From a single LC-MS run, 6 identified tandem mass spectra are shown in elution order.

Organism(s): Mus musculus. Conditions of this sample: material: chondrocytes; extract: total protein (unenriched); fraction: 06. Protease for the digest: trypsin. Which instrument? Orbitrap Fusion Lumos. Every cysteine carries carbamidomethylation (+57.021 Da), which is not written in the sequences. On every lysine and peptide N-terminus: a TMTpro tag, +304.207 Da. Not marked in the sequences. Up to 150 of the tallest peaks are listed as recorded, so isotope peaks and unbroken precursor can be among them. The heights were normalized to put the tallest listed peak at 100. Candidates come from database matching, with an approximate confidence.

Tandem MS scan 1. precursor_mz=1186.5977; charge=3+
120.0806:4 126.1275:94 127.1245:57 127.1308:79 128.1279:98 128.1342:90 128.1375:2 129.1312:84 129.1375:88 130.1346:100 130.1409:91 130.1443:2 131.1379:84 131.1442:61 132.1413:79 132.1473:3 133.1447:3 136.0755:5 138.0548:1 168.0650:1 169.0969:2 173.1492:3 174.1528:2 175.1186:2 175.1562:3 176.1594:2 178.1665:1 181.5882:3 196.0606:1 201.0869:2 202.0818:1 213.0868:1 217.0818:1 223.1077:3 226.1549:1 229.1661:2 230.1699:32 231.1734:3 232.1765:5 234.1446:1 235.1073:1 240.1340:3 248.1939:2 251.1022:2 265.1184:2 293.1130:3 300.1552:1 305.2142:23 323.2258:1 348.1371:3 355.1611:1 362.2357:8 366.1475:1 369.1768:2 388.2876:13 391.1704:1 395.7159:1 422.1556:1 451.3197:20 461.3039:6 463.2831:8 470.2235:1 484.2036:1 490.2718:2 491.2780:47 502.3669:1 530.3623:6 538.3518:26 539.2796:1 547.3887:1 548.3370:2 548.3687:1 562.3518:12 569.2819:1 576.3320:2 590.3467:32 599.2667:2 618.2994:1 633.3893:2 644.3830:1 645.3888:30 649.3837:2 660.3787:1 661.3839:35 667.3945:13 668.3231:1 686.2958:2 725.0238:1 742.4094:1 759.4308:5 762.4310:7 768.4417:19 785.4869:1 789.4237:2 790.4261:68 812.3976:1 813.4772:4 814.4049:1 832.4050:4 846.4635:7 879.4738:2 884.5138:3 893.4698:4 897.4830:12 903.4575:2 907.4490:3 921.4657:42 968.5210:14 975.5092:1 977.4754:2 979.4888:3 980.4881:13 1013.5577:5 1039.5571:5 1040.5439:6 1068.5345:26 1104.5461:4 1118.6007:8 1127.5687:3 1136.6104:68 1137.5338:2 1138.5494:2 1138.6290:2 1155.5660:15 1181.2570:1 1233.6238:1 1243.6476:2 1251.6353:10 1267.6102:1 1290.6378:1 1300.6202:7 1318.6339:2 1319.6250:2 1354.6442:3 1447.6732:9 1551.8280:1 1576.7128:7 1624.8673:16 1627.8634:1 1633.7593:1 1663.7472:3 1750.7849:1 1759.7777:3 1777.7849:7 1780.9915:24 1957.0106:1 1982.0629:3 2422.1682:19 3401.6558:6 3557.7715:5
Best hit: GEVAEMFSYEESNPKDPAAETESK (99%)
Modified residues: only the fixed ones
Bond coverage: 22 of 23
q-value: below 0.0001
Protein: Signal peptide peptidase (Hm13, Q9D8V0)
Position in protein: 338-361
Interpreted peaks: imm F 120.08; reporter ion 126.13; reporter ion 127.12; reporter ion 127.13; reporter ion 128.13; reporter ion 128.13; reporter ion 128.14; reporter ion 129.13; reporter ion 129.14; reporter ion 130.13; reporter ion 130.14; reporter ion 130.14; reporter ion 131.14; reporter ion 131.14; reporter ion 132.14; reporter ion 132.15; reporter ion 133.14; imm Y 136.08; PA internal 169.10; AE internal 201.09; SN internal 202.08; DP internal 213.09; ES internal 217.08; SY-CO internal 223.11; FS internal 235.11; PAA internal 240.13; SY internal 251.10; YE-CO internal 265.12; YE internal 293.11; EVA internal 300.16; intact tag 305.21; MFS-H2O internal 348.14; DPAA internal 355.16; b1+ 362.24; MFS internal 366.15; PAAE internal 369.18; YEE internal 422.16; y1+ 451.32; a2+ 463.28; PAAET internal 470.22; b2+ 491.28; PK-CO internal 502.37; PK internal 530.36; y2+ 538.35; KD internal 548.34; a3+ 562.35; b3+ 590.35; PAAETE internal 599.27; a4+ 633.39; PKD internal 645.39; y3-H2O+ 649.38; b4+ 661.38; y3+ 667.39; NPKD internal 759.43; a5+ 762.43; y4+ 768.44; b5+ 790.43; PKDPA internal 813.48; y5-H2O+ 879.47; PKDPAA internal 884.51; a6+ 893.47; y5+ 897.48; b6-H2O+ 903.46; b6+ 921.47; y6+ 968.52; y7+ 1039.56; a7+ 1040.54; b7+ 1068.53; y8-H2O+ 1118.60; a8+ 1127.57; y8+ 1136.61; b8+ 1155.57; y9-H2O+ 1233.62; y9+ 1251.64; a9+ 1290.64; b9-H2O+ 1300.62; b9+ 1318.63; b10+ 1447.67; b11+ 1576.71; b12+ 1663.75; b13-H2O+ 1759.78; b13+ 1777.78; y11+ 1780.99; y13+ 1982.06; b16+ 2422.17; p+ 3557.77

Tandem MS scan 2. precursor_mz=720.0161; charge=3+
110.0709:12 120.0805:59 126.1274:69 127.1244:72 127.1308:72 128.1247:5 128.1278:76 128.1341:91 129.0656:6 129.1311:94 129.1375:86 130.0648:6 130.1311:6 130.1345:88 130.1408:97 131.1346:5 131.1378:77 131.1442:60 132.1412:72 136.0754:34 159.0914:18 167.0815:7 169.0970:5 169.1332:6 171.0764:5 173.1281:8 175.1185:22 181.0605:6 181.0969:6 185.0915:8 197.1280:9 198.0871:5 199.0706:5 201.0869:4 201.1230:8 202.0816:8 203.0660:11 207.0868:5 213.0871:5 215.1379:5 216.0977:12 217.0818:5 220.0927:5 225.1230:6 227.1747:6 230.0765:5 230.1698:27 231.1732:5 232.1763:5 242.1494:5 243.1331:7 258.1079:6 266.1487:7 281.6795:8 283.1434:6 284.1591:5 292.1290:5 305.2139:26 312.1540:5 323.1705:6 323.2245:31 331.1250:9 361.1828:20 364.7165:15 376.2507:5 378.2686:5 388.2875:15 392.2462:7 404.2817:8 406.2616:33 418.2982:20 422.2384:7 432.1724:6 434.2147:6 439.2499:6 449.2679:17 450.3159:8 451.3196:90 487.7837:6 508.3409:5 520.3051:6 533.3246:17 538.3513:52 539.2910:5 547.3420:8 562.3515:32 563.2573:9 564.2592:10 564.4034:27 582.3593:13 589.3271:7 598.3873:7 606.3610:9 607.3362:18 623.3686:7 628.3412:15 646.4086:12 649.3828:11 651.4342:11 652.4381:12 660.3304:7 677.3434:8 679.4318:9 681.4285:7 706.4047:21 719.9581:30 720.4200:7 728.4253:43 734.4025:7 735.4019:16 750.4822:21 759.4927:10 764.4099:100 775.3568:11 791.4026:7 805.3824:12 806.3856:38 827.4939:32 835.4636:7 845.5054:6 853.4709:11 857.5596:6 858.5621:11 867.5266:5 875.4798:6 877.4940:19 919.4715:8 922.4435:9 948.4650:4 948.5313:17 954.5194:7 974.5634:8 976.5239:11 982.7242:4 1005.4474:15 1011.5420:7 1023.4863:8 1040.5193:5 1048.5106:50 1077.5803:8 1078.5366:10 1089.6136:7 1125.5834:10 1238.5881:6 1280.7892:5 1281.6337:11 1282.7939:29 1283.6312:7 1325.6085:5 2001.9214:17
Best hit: SGLSDLAESLTNDTETNS (90%)
Modified residues: only the fixed ones
Bond coverage: 9 of 17
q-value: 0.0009
Protein: THO complex subunit 1 (Thoc1, Q8R3N6)
Position in protein: 640-657
Interpreted peaks: reporter ion 126.13; reporter ion 127.12; reporter ion 127.13; reporter ion 128.12; reporter ion 128.13; reporter ion 128.13; reporter ion 129.13; reporter ion 129.14; reporter ion 130.13; reporter ion 130.13; reporter ion 130.14; reporter ion 131.13; reporter ion 131.14; reporter ion 131.14; reporter ion 132.14; y2-H2O+ 202.08; y2-NH3+ 203.07; y2+ 220.09; intact tag 305.21; b1+ 392.25; y4-H2O+ 432.17; b2+ 449.27; b3+ 562.35; b4+ 649.38; b5+ 764.41; b6+ 877.49; b7+ 948.53; b8+ 1077.58

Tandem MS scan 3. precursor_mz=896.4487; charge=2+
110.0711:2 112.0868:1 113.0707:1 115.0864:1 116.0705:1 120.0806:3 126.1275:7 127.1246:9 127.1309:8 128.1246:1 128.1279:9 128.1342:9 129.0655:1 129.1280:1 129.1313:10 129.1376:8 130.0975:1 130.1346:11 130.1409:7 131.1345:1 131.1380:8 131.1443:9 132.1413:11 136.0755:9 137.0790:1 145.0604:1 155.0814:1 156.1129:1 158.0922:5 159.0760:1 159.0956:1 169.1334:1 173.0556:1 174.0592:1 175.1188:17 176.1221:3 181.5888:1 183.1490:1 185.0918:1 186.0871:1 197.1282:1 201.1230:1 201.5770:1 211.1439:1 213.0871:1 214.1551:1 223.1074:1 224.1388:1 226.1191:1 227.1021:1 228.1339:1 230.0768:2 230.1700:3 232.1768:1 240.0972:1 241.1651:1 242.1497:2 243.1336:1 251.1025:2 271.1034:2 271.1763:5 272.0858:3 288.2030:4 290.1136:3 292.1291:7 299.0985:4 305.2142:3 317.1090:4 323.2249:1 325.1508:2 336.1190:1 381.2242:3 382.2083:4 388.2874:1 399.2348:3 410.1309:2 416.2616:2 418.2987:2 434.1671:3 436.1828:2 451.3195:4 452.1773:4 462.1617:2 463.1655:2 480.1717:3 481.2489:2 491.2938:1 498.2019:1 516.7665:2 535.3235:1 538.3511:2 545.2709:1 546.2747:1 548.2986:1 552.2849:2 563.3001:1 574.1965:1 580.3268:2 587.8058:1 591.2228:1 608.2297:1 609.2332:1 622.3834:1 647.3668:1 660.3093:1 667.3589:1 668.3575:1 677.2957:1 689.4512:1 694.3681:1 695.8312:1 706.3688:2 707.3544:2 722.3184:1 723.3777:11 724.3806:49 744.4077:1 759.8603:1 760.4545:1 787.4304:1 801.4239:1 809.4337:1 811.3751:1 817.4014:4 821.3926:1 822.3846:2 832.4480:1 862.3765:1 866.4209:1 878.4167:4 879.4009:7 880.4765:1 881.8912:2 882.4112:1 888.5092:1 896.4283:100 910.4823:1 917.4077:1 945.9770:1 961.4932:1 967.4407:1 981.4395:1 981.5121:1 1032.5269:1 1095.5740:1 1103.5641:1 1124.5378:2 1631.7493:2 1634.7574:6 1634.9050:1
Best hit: TFDLEAMFEQTR (90%)
Modified residues: only the fixed ones
Bond coverage: 4 of 11
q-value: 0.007
Protein: WD repeat-containing protein 70 (Wdr70, Q3TWF6)
Position in protein: 36-47
Interpreted peaks: imm R-NH3 112.09; imm F 120.08; reporter ion 126.13; reporter ion 127.12; reporter ion 127.13; reporter ion 128.12; reporter ion 128.13; reporter ion 128.13; reporter ion 129.13; reporter ion 129.13; reporter ion 129.14; reporter ion 130.13; reporter ion 130.14; reporter ion 131.13; reporter ion 131.14; reporter ion 131.14; reporter ion 132.14; y1-NH3+ 158.09; y1-NH3+ M+1 159.10; y1+ 175.12; y1+ M+1 176.12; intact tag 305.21; b2-H2O+ 535.32; b3+ 668.36; y6+ 811.38; y7+ 882.41; b5+ 910.48; b6+ 981.51; y9+ 1124.54
Probably co-isolated: NINADEAAAMGAVYQAAALSK (3+), giving y1+ 451.32; y2+ 538.35; b5+ 832.45; b6+ 961.49; b7+ 1032.53; b8+ 1103.56

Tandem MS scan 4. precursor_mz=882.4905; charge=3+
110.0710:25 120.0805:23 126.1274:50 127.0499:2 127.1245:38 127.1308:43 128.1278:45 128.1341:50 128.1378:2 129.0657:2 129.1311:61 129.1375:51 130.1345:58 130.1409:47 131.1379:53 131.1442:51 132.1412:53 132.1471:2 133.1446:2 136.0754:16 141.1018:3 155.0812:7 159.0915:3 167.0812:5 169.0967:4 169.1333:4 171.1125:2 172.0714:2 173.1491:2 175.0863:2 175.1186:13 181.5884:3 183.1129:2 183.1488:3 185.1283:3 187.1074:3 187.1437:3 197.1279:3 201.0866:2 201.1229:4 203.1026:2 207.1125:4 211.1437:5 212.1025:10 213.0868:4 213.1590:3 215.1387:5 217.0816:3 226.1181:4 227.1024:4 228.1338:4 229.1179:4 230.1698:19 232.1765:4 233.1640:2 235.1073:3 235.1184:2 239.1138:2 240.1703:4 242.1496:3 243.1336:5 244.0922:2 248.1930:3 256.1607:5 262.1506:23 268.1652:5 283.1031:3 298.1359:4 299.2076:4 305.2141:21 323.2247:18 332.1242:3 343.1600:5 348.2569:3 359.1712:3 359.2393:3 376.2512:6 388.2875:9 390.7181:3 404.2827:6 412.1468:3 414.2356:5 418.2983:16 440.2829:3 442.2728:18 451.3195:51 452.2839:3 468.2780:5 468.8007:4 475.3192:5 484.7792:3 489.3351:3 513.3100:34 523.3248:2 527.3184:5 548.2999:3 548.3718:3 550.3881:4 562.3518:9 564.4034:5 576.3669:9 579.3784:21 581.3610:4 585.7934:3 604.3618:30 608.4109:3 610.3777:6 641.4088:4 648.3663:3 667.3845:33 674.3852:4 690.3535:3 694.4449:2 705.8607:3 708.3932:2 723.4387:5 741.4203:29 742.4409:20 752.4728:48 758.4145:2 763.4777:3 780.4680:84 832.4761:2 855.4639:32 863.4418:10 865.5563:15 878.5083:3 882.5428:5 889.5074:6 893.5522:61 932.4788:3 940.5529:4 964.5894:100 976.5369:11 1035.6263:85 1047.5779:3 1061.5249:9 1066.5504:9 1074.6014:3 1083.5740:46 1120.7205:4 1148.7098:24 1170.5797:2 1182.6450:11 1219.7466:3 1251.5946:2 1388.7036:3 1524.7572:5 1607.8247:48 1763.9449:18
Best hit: HAPGLIAALAYDTASFYQK (99%)
Modified residues: only the fixed ones
Bond coverage: 15 of 18
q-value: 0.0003
Protein: BRO1 domain-containing protein BROX (Brox, Q8K2Q7)
Position in protein: 204-222
Interpreted peaks: imm H 110.07; imm F 120.08; reporter ion 126.13; reporter ion 127.12; reporter ion 127.13; reporter ion 128.13; reporter ion 128.13; reporter ion 128.14; reporter ion 129.13; reporter ion 129.14; reporter ion 130.13; reporter ion 130.14; reporter ion 131.14; reporter ion 131.14; reporter ion 132.14; reporter ion 132.15; reporter ion 133.14; imm Y 136.08; AP-CO internal 141.10; PG internal 155.08; AP internal 169.10; GL internal 171.11; IA internal 185.13; AY-CO internal 207.11; DT internal 217.08; APG internal 226.12; AY internal 235.11; PGL internal 268.17; intact tag 305.21; b1+ 442.27; y1+ 451.32; PGLIA internal 452.28; b2+ 513.31; PGLIAA internal 523.32; y2-NH3+ 562.35; y2+ 579.38; b10++ 610.38; b4+ 667.38; y3+ 742.44; a5+ 752.47; b5+ 780.47; a6+ 865.56; y4+ 889.51; b6+ 893.55; b7+ 964.59; y5+ 976.54; b8+ 1035.63; y6+ 1047.58; a9+ 1120.72; b9+ 1148.71; b10+ 1219.75

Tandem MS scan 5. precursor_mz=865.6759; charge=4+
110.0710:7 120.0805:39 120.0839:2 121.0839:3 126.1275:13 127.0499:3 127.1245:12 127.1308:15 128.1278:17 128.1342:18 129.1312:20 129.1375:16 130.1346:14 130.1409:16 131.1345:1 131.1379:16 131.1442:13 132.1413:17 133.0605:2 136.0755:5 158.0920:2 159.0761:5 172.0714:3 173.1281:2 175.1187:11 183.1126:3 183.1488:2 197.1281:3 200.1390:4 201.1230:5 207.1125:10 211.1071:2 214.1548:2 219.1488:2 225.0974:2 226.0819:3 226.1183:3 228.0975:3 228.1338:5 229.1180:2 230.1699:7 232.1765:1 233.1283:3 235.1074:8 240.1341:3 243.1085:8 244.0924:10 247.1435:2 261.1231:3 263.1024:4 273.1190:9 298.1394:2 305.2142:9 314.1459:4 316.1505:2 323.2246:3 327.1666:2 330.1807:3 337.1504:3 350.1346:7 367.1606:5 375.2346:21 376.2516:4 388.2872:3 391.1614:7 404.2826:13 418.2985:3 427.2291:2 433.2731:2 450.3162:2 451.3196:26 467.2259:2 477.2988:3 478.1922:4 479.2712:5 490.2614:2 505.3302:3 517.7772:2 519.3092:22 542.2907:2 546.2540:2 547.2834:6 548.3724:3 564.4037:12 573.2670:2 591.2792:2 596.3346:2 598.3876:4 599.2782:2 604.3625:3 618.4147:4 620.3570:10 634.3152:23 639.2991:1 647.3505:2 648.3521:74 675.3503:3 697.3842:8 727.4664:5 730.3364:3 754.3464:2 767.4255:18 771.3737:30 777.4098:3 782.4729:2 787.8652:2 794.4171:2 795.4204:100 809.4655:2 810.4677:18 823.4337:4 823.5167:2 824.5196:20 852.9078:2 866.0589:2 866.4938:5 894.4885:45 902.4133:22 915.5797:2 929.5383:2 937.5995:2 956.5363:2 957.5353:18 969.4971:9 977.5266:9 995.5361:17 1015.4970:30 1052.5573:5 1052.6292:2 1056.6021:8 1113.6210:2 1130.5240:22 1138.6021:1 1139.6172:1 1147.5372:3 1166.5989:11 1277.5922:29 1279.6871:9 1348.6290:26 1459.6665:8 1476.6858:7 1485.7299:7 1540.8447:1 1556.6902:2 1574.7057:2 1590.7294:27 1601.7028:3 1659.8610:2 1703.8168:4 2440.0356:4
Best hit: VDEFVTGNLSFDQINQAFDLMHSGDSIR (99%)
Modified residues: only the fixed ones
Bond coverage: 23 of 27
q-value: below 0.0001
Protein: Alcohol dehydrogenase class-3 (Adh5, P28474)
Position in protein: 342-369
Interpreted peaks: imm H 110.07; imm F 120.08; imm F M+1 121.08; reporter ion 126.13; reporter ion 127.12; reporter ion 127.13; reporter ion 128.13; reporter ion 128.13; reporter ion 129.13; reporter ion 129.14; reporter ion 130.13; reporter ion 130.14; reporter ion 131.13; reporter ion 131.14; reporter ion 131.14; reporter ion 132.14; y1-NH3+ 158.09; TG internal 159.08; GN internal 172.07; VT-CO internal 173.13; y1+ 175.12; VT-H2O internal 183.11; NL-CO internal 200.14; VT internal 201.12; SF-CO internal 207.11; FV-CO internal 219.15; HS internal 225.10; NL internal 228.13; DL internal 229.12; SF internal 235.11; NQ internal 243.11; DQ internal 244.09; FV internal 247.14; FD internal 263.10; TGN internal 273.12; DSI-H2O internal 298.14; intact tag 305.21; NQA internal 314.15; DSI internal 316.15; SFD internal 350.13; y3+ 375.23; FDQ internal 391.16; b1+ 404.28; INQA internal 427.23; SFDQ internal 478.19; y4+ 490.26; b2+ 519.31; y5+ 547.28; a3+ 620.36; y6+ 634.32; y11++ 639.30; b3+ 648.35; y13-NH3++ 730.34; y7-NH3+ 754.35; a4+ 767.43; y7+ 771.37; b4-H2O+ 777.41; b4+ 795.42; a5+ 866.49; b5+ 894.49; y8+ 902.41; b6-H2O+ 977.53; b6+ 995.54; y9+ 1015.50; b7+ 1052.56; y10+ 1130.52; a8+ 1138.60; y20++ 1147.54; b8+ 1166.60; y11+ 1277.59; b9+ 1279.69; y12+ 1348.63; y13-NH3+ 1459.67; y13+ 1476.69; y14+ 1590.73; y15+ 1703.82
Probably co-isolated: ATYGLFVGSSGSLDLPYLK (3+), giving y1+ 451.32; b2+ 477.30; y2+ 564.40; b4+ 697.38; y3+ 727.47; b5+ 810.47; y4+ 824.52; y5+ 937.60; b6+ 957.54; y6+ 1052.63; b7+ 1056.60; b8+ 1113.62; y12+ 1540.84; b14+ 1659.86

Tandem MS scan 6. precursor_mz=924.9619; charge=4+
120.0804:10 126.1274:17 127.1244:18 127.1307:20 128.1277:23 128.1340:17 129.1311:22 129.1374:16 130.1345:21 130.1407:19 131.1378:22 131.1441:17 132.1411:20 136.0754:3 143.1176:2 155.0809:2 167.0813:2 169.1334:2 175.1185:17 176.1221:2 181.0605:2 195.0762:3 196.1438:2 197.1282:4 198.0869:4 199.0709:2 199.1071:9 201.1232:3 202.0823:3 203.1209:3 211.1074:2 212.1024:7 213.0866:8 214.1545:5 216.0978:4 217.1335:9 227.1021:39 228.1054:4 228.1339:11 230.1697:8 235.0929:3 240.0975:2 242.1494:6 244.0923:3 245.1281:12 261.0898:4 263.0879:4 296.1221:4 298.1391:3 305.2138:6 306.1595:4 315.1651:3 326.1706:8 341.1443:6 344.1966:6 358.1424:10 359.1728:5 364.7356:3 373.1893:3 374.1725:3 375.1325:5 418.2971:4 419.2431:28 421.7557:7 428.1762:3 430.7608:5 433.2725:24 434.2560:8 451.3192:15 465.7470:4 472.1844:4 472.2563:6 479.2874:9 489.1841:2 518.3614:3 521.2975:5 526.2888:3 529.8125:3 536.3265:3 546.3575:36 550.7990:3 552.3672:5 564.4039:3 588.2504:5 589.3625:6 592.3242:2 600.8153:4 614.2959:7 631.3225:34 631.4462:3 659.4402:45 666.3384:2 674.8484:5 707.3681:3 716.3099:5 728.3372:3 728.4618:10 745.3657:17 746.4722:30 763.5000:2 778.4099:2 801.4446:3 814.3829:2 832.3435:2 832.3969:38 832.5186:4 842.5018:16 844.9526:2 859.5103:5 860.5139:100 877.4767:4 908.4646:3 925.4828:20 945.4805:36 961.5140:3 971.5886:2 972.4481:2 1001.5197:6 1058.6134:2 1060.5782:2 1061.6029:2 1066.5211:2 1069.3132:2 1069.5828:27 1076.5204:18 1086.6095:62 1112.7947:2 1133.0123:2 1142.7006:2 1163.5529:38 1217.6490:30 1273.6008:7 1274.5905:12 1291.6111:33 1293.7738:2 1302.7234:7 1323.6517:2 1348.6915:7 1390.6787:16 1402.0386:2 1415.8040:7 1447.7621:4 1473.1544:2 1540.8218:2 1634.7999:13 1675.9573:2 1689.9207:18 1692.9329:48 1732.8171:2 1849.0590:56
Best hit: QLLSNPEMMVQIMENPFVQSMLSNPDLMR (99%)
Modified residues: only the fixed ones
Bond coverage: 21 of 28
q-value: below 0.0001
Protein: Ubiquilin-1 (Ubqln1, Q8R317)
Position in protein: 169-197
Interpreted peaks: imm F 120.08; reporter ion 126.13; reporter ion 127.12; reporter ion 127.13; reporter ion 128.13; reporter ion 128.13; reporter ion 129.13; reporter ion 129.14; reporter ion 130.13; reporter ion 130.14; reporter ion 131.14; reporter ion 131.14; reporter ion 132.14; y1+ 175.12; y1+ M+1 176.12; QS-H2O internal 198.09; PE-CO internal 199.11; LS internal 201.12; SN internal 202.08; NP internal 212.10; PD internal 213.09; QI-CO internal 214.15; QS internal 216.10; PF-CO internal 217.13; PE internal 227.10; PE internal M+1 228.11; VQ internal 228.13; MM-CO internal 235.09; QI internal 242.15; EN internal 244.09; PF internal 245.13; EM internal 261.09; MM internal 263.09; intact tag 305.21; y2+ 306.16; LSN internal 315.17; PDL internal 326.17; NPE internal 341.14; PFV internal 344.20; PEM internal 358.14; MVQ internal 359.17; y6++ 373.19; IME internal 374.17; MEN internal 375.13; y3+ 419.24; SNPE internal 428.18; b1+ 433.27; NPEM internal 472.18; MVQI internal 472.26; PEMM internal 489.18; a2+ 518.36; b2+ 546.36; PEMMV internal 588.25; y5-NH3+ 614.30; y5+ 631.32; a3+ 631.45; b3+ 659.44; PEMMVQ internal 716.31; y6-NH3+ 728.34; b4-H2O+ 728.46; y6+ 745.37; b4+ 746.47; y7-H2O+ 814.38; y7+ 832.40; a5+ 832.52; b5-H2O+ 842.50; b5+ 860.51; y8+ 945.48; a7+ 1058.61; b7-NH3+ 1069.58; y9+ 1076.52; b7+ 1086.61; y10+ 1163.55; b8+ 1217.65; y11-H2O+ 1273.60; y11-NH3+ 1274.59; y11+ 1291.61; b9+ 1348.69; y12+ 1390.68; b10+ 1447.76; y14+ 1634.80